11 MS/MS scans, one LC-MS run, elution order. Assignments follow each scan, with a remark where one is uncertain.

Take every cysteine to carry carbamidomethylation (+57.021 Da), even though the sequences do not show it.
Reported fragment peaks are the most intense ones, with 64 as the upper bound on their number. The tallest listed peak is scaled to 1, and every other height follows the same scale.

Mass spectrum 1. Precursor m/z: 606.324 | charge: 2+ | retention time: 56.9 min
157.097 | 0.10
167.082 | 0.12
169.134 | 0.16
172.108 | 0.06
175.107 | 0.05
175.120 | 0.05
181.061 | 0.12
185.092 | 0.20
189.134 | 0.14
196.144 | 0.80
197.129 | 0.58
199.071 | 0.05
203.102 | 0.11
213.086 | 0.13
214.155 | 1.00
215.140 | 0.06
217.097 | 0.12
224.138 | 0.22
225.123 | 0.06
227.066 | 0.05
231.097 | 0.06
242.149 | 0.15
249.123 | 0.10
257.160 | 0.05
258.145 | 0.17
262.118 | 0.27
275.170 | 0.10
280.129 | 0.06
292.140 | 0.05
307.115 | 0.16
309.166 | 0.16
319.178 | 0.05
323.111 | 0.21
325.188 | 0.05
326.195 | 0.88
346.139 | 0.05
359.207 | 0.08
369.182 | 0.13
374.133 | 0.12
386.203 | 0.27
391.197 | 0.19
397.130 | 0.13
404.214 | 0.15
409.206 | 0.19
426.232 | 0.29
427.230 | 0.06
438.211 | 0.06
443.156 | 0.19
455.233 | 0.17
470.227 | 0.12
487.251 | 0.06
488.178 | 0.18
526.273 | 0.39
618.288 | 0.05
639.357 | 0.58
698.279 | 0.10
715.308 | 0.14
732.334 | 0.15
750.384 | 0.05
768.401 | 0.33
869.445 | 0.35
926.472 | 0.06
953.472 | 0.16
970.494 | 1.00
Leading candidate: QITTELAEHR(me) [highly likely]
Modifications: methylation on R10; Backbone bonds with an ion: 8 of 9; Protein match: PH and SEC7 domain-containing protein 3 (Psd3, Q2PFD7); Precursor neutral mass: 1210.633 Da
Peak annotations: 970.494 -> y(8), 214.155 -> a(2), 326.195 -> y(2), 197.129 -> int(IT-H2O), 639.357 -> y(5), 526.273 -> y(4), 869.445 -> y(7), 768.401 -> y(6), 426.232 -> b(4)-H2O, 224.138 -> b(2)-H2O, 185.092 -> int(TT-H2O), 455.233 -> y(3), 953.472 -> y(8)-NH3, 309.166 -> y(2)-NH3, 242.149 -> b(2), 189.134 -> y(1), 213.086 -> int(TE-H2O), 203.102 -> int(TT), 172.108 -> y(1)-NH3, 225.123 -> b(2)-NH3, 215.140 -> int(IT), 231.097 -> int(TE), 438.211 -> y(3)-NH3, 750.384 -> y(6)-H2O, 175.107 -> int(TT-CO), 325.188 -> b(3)-H2O

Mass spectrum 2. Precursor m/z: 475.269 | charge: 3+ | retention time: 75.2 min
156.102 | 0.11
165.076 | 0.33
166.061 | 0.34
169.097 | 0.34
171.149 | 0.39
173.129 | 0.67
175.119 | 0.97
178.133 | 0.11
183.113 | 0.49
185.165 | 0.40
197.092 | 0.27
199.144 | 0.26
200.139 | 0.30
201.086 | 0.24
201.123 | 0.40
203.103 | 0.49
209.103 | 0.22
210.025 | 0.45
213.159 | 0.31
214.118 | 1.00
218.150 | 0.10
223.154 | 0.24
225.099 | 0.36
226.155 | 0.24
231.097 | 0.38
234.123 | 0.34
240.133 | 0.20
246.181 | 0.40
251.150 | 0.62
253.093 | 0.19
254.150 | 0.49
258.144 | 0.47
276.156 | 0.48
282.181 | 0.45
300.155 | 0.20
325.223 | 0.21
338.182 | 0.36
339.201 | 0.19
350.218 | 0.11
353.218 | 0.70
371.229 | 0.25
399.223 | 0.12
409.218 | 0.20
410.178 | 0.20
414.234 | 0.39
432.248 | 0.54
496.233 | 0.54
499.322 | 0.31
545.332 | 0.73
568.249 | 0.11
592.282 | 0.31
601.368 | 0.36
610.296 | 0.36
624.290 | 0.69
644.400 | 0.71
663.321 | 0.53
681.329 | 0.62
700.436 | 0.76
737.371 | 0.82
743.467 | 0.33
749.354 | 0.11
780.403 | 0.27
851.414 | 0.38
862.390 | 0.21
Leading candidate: LSHANSAVVLS(fo)AVK [highly likely]
Modifications: formylation on S11; Backbone bonds with an ion: 9 of 13; Precursor neutral mass: 1422.785 Da
Peak annotations: 545.332 -> y(5), 644.400 -> y(6), 173.129 -> a(2), 681.329 -> b(7), 432.248 -> y(4), 663.321 -> b(7)-H2O, 183.113 -> b(2)-H2O, 258.144 -> int(SAV), 201.123 -> b(2), 246.181 -> y(2), 414.234 -> y(4)-H2O, 338.182 -> b(3), 610.296 -> b(6), 743.467 -> y(7), 592.282 -> b(6)-H2O, 780.403 -> b(8), 240.133 -> int(SAV-H2O), 409.218 -> b(4), 300.155 -> int(LS(fo)A), 410.178 -> int(SHAN), 399.223 -> int(VLS(fo)A)

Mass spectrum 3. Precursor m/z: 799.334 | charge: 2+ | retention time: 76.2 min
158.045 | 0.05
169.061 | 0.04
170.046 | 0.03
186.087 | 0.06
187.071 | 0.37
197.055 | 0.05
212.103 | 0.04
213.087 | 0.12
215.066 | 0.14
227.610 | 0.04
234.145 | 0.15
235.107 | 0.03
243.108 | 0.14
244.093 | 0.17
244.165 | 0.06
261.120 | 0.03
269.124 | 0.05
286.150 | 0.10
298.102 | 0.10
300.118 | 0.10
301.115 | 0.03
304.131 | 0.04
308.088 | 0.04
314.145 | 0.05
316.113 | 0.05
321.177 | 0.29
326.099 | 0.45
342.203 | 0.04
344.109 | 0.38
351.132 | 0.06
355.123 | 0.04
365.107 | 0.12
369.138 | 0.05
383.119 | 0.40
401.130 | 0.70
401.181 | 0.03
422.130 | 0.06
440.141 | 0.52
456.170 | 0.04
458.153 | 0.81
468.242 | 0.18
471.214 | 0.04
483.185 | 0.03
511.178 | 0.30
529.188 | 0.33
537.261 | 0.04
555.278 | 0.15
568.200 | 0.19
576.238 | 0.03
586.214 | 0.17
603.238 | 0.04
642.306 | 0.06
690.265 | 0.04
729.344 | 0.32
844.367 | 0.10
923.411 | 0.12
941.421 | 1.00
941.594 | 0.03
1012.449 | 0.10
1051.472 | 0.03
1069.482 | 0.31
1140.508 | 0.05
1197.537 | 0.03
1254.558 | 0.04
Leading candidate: (fo)-EGEGGAGAPDSSSFSSK [highly likely]
Modifications: formylation on the N-terminus; Backbone bonds with an ion: 15 of 16; Protein match: Microtubule-associated protein 1A (Map1a, Q9QYR6); Precursor neutral mass: 1596.653 Da
Peak annotations: 941.421 -> y(9), 458.153 -> b(5), 401.130 -> b(4), 440.141 -> b(5)-H2O, 326.099 -> b(3)-H2O, 383.119 -> b(4)-H2O, 344.109 -> b(3), 187.071 -> a(2), 529.188 -> b(6), 729.344 -> y(7), 1069.482 -> y(11), 511.178 -> b(6)-H2O, 321.177 -> y(3), 568.200 -> b(7)-H2O, 468.242 -> y(4), 586.214 -> b(7), 244.093 -> int(GEG), 234.145 -> y(2), 555.278 -> y(5), 215.066 -> b(2), 243.108 -> int(GGAG), 923.411 -> y(9)-H2O, 213.087 -> int(PD), 844.367 -> y(8), 1012.449 -> y(10), 300.118 -> int(PDS), 186.087 -> int(GGA), 642.306 -> y(6), 197.055 -> b(2)-H2O, 1140.508 -> y(12), 158.045 -> b(1), 316.113 -> a(3), 471.214 -> y(9)^2+, 537.261 -> y(5)-H2O, 1254.558 -> y(14), 301.115 -> int(GEGG), 235.107 -> int(SF), 1051.472 -> y(11)-H2O, 1197.537 -> y(13)

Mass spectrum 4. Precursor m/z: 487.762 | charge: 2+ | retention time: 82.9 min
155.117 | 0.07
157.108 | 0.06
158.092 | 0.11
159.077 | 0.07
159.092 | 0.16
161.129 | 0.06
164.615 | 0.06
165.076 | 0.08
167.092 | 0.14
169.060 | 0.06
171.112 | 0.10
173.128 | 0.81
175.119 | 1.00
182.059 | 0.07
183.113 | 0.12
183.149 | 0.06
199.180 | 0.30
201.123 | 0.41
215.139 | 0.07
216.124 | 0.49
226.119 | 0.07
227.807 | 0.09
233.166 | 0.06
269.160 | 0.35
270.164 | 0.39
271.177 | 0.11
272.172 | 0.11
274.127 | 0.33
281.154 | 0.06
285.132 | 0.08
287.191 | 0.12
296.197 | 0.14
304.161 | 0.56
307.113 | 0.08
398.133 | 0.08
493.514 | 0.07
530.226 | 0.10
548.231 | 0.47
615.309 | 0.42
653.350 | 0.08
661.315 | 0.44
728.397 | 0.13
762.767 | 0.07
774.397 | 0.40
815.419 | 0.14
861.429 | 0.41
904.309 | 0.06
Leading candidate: LSILS(fo)EER [highly likely]
Modifications: formylation on S5; Backbone bonds with an ion: 6 of 7; Protein match: Spectrin alpha chain, non-erythrocytic 1 (Sptan1, P16546); Precursor neutral mass: 973.509 Da
Peak annotations: 175.119 -> y(1), 173.128 -> a(2), 304.161 -> y(2), 548.231 -> y(4), 661.315 -> y(5), 861.429 -> y(7), 201.123 -> b(2), 774.397 -> y(6), 296.197 -> b(3)-H2O, 183.113 -> b(2)-H2O, 158.092 -> y(1)-NH3, 653.350 -> b(6)-H2O, 157.108 -> y(1)-H2O

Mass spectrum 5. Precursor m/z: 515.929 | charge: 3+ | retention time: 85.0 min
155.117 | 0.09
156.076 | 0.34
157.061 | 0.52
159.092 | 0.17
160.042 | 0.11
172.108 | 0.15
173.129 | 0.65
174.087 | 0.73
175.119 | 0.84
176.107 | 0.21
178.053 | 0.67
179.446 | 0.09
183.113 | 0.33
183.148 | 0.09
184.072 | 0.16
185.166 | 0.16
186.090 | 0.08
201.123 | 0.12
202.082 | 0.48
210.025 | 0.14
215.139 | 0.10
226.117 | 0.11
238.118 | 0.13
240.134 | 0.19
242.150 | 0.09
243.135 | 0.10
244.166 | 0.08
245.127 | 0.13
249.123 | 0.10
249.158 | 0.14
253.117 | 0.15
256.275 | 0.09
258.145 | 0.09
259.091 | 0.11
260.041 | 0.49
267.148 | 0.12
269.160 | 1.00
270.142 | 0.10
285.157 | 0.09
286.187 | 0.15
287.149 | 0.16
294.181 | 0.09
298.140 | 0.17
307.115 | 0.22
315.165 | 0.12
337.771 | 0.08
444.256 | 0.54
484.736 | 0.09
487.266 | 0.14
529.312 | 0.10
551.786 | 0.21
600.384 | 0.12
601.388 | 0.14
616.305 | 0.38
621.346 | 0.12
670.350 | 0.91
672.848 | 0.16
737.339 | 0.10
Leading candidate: NSLEEFRPEASPR(me) [highly likely]
Modifications: methylation on R13; Backbone bonds with an ion: 7 of 12; Protein match: Transmembrane and coiled-coil domain protein 3 (Tmcc3, Q8R310); Precursor neutral mass: 1544.765 Da
Peak annotations: 269.160 -> y(2)-NH3, 670.350 -> y(6), 174.087 -> a(2), 173.129 -> int(SL-CO), 444.256 -> y(4), 202.082 -> b(2), 616.305 -> y(10)^2+, 183.113 -> int(SL-H2O), 551.786 -> y(9)^2+, 298.140 -> b(3)-NH3, 672.848 -> y(11)^2+, 184.072 -> b(2)-H2O, 172.108 -> y(1)-NH3, 286.187 -> y(2), 487.266 -> y(8)^2+, 315.165 -> b(3), 201.123 -> int(SL), 259.091 -> int(EE), 215.139 -> int(LE-CO), 243.135 -> int(LE)

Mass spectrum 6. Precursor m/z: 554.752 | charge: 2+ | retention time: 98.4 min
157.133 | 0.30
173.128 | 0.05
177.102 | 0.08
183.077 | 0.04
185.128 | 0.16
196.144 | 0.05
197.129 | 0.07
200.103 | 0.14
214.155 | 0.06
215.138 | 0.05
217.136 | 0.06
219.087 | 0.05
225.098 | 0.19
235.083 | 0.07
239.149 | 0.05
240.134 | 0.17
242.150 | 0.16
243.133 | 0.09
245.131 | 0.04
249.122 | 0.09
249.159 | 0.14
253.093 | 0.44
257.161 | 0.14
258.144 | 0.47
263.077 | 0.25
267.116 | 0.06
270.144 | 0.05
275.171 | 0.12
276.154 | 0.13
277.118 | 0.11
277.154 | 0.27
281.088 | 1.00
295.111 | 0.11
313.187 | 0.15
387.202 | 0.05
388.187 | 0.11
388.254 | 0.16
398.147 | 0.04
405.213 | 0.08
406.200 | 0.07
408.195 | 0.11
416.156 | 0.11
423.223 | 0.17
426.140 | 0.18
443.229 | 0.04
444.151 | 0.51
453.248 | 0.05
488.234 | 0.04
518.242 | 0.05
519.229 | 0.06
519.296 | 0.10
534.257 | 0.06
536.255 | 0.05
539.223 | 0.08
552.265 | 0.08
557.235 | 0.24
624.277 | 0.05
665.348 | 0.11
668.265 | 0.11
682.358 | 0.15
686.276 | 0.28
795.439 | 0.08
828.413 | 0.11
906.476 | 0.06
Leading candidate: (fo)-DHYLEFEK [highly likely]
Modifications: formylation on the N-terminus; Backbone bonds with an ion: 5 of 7; Protein match: PH and SEC7 domain-containing protein 3 (Psd3, Q2PFD7); Precursor neutral mass: 1107.489 Da
Peak annotations: 281.088 -> b(2), 444.151 -> b(3), 258.144 -> y(2)-H2O, 253.093 -> a(2), 686.276 -> b(5), 277.154 -> int(YL), 263.077 -> b(2)-H2O, 557.235 -> b(4), 426.140 -> b(3)-H2O, 423.223 -> y(3), 249.159 -> int(YL-CO), 276.154 -> y(2), 665.348 -> y(5), 416.156 -> a(3), 668.265 -> b(5)-H2O, 277.118 -> int(EF), 828.413 -> y(6), 243.133 -> int(LE), 249.122 -> int(EF-CO), 405.213 -> y(3)-H2O, 539.223 -> b(4)-H2O, 552.265 -> y(4), 406.200 -> y(3)-NH3, 534.257 -> y(4)-H2O, 215.138 -> int(LE-CO)

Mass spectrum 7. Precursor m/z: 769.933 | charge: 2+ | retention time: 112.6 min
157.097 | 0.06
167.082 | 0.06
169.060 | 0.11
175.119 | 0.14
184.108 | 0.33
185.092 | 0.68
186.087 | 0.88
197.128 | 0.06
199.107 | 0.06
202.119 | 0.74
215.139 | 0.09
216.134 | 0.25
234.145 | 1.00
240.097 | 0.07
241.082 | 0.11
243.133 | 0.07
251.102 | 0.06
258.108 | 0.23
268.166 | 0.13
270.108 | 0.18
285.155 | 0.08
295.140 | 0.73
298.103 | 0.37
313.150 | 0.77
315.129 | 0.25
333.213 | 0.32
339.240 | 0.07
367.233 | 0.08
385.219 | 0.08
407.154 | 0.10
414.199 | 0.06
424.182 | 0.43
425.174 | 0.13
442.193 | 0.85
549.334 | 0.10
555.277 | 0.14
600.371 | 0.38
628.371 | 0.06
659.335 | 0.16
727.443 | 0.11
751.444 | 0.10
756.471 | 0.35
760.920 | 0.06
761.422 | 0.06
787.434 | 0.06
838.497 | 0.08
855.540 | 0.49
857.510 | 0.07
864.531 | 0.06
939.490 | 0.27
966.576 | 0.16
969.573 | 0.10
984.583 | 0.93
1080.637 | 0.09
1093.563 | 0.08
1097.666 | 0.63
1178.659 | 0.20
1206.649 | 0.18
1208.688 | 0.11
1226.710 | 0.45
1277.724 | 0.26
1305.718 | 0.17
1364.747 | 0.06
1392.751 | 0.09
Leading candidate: (fo)-VGQEIEVRPGIVSK [highly likely]
Modifications: formylation on the N-terminus; Backbone bonds with an ion: 11 of 13; Precursor neutral mass: 1537.851 Da
Peak annotations: 234.145 -> y(2), 984.583 -> y(9), 186.087 -> int(GQ), 442.193 -> b(4), 313.150 -> b(3), 295.140 -> b(3)-H2O, 185.092 -> b(2), 1097.666 -> y(10), 855.540 -> y(8), 1226.710 -> y(11), 424.182 -> b(4)-H2O, 600.371 -> y(6), 756.471 -> y(7), 333.213 -> y(3), 939.490 -> b(8), 1277.724 -> a(12), 216.134 -> y(2)-H2O, 315.129 -> int(GQE), 258.108 -> int(QE), 1178.659 -> a(11), 1206.649 -> b(11), 1305.718 -> b(12), 966.576 -> y(9)-H2O, 555.277 -> b(5), 268.166 -> int(PGI), 549.334 -> y(10)^2+, 1080.637 -> y(10)-NH3, 215.139 -> int(EI-CO), 1392.751 -> b(13), 385.219 -> int(EVR), 285.155 -> a(3), 367.233 -> int(PGIV), 1093.563 -> b(10), 240.097 -> int(QE-H2O), 243.133 -> int(EI), 761.422 -> parent-NH3^2+, 167.082 -> b(2)-H2O, 1364.747 -> a(13), 157.097 -> a(2), 760.920 -> parent-H2O^2+, 414.199 -> a(4)

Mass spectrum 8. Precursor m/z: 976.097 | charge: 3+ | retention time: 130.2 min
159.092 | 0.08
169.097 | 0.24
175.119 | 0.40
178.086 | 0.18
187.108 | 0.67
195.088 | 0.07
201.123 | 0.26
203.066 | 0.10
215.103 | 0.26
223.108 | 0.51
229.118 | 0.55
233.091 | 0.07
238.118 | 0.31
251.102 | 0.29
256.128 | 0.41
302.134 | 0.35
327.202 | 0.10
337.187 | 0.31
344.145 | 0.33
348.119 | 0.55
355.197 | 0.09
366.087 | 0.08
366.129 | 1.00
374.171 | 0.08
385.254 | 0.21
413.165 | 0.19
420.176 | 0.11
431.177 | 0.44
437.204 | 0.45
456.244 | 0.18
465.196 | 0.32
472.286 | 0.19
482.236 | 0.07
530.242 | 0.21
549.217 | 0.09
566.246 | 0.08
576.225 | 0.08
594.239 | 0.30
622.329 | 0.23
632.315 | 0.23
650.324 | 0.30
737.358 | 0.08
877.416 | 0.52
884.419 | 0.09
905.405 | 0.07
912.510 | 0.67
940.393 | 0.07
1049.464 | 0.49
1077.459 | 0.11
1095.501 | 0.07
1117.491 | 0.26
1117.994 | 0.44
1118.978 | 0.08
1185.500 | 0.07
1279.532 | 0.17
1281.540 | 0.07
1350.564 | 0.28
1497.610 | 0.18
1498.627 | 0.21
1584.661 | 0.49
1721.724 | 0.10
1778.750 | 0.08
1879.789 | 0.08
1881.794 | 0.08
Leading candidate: YSDVEVPASVTGHSFAS(fo)DGDSGTCSPLR [highly likely]
Modifications: formylation on S17; Backbone bonds with an ion: 18 of 27; Protein match: Alpha-adducin (Add1, Q9QYC0); Precursor neutral mass: 2925.269 Da
Peak annotations: 366.129 -> b(3), 187.108 -> int(SV), 348.119 -> b(3)-H2O, 229.118 -> int(VE), 877.416 -> y(8), 223.108 -> a(2), 1584.661 -> y(15), 1049.464 -> y(10), 437.204 -> a(4), 431.177 -> int(SDVE), 1117.994 -> y(22)^2+ iso1, 256.128 -> int(PAS), 175.119 -> y(1), 302.134 -> int(SDV), 344.145 -> int(DVE), 465.196 -> b(4), 238.118 -> int(PAS-H2O), 594.239 -> b(5), 251.102 -> b(2), 1350.564 -> y(13), 1117.491 -> y(22)^2+, 215.103 -> int(DV), 201.123 -> int(VT), 169.097 -> int(PA), 632.315 -> y(5), 385.254 -> y(3), 472.286 -> y(4), 1497.610 -> y(14), 456.244 -> int(PASVT), 1279.532 -> y(12), 203.066 -> int(SD), 1721.724 -> y(16), 355.197 -> int(VPAS), 1778.750 -> y(17), 576.225 -> b(5)-H2O, 566.246 -> a(5), 1879.789 -> y(18), 233.091 -> b(2)-H2O, 195.088 -> int(GH), 940.393 -> y(18)^2+

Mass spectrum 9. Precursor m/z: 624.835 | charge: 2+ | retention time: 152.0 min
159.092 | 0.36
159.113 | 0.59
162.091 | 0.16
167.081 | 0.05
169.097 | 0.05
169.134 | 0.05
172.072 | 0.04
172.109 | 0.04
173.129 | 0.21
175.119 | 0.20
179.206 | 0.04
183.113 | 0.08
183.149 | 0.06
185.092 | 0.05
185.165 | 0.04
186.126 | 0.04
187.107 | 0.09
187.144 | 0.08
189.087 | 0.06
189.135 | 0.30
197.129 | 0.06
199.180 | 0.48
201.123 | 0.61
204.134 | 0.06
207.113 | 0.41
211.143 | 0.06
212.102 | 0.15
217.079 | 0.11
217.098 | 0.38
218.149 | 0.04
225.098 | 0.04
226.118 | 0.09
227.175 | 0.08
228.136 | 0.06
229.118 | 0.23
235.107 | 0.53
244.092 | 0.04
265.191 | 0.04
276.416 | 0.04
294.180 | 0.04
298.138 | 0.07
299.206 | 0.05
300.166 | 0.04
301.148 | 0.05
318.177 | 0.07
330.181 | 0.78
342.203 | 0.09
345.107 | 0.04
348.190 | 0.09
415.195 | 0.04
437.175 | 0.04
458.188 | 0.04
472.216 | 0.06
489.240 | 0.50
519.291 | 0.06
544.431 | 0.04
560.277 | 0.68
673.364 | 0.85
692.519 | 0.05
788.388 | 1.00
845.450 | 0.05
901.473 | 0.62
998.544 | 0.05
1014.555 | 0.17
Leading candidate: FSLIDLAGNER(me) [about even]; FSLIDLAGNE(me)R [less likely]
Protein match: Kinesin-like protein KIF2A (Kif2a, P28740); Precursor neutral mass: 1247.655 Da
Peak annotations for the leading candidate: 788.388 -> y(7), 673.364 -> y(6), 330.181 -> b(3)-H2O, 560.277 -> y(5), 901.473 -> y(8), 201.123 -> int(SL), 235.107 -> b(2), 489.240 -> y(4), 199.180 -> int(LI-CO), 207.113 -> a(2), 217.098 -> b(2)-H2O, 189.135 -> y(1), 229.118 -> int(ID), 173.129 -> int(SL-CO), 1014.555 -> y(9), 342.203 -> int(LID), 348.190 -> b(3), 183.113 -> int(SL-H2O), 227.175 -> int(LI), 318.177 -> y(2), 472.216 -> y(4)-NH3, 301.148 -> y(2)-NH3, 244.092 -> int(NE), 172.109 -> y(1)-NH3, 415.195 -> y(3)-NH3, 300.166 -> y(2)-H2O, 172.072 -> int(GN)

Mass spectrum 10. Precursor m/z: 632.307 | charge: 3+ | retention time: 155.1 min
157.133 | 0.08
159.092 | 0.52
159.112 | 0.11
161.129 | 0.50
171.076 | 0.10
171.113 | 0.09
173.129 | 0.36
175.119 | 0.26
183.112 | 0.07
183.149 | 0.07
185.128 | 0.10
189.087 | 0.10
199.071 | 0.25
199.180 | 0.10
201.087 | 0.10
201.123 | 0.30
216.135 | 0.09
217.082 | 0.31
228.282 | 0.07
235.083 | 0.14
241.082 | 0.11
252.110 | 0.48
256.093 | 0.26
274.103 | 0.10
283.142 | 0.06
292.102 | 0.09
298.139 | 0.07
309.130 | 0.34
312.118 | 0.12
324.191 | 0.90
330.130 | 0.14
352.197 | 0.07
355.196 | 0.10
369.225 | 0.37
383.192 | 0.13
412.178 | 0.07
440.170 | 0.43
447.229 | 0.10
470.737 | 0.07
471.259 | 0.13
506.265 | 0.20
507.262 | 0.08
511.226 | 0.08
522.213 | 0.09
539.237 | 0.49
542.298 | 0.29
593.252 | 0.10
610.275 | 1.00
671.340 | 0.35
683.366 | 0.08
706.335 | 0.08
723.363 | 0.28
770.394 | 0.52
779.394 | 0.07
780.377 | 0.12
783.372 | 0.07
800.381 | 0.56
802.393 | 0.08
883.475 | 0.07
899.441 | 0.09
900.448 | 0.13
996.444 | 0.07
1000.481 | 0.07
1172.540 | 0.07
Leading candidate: no confident match
Precursor neutral mass: 1893.899 Da

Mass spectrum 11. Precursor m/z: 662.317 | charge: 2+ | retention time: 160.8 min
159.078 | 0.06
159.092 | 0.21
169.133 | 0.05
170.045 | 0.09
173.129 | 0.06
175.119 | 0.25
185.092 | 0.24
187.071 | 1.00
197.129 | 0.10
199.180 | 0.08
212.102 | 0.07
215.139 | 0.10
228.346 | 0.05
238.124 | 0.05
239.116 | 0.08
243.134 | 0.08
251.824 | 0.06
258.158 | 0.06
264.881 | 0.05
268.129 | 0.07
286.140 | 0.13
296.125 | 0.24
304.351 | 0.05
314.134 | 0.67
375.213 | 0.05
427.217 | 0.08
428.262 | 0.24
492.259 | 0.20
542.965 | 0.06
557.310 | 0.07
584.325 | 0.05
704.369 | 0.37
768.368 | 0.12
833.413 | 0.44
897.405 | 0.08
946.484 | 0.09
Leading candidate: (fo)-VGEIEFEGLM(ox)R [more likely than not]
Precursor neutral mass: 1322.619 Da
Peak annotations: 314.134 -> b(3), 833.413 -> y(7)-CH4SO, 704.369 -> y(6)-CH4SO, 175.119 -> y(1), 185.092 -> b(2), 296.125 -> b(3)-H2O, 428.262 -> y(4)-CH4SO, 492.259 -> y(4), 286.140 -> a(3), 768.368 -> y(6), 427.217 -> b(4), 897.405 -> y(7), 258.158 -> y(2)-CH4SO

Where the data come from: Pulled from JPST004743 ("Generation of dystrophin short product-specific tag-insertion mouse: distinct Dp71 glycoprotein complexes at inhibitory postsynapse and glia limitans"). The sample originates from Mus musculus. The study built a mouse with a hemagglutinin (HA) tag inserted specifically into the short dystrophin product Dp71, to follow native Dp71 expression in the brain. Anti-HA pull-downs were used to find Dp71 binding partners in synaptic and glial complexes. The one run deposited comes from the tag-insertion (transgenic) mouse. Proteins were cut into peptides with trypsin. Run on Q Exactive, fragmented with HCD.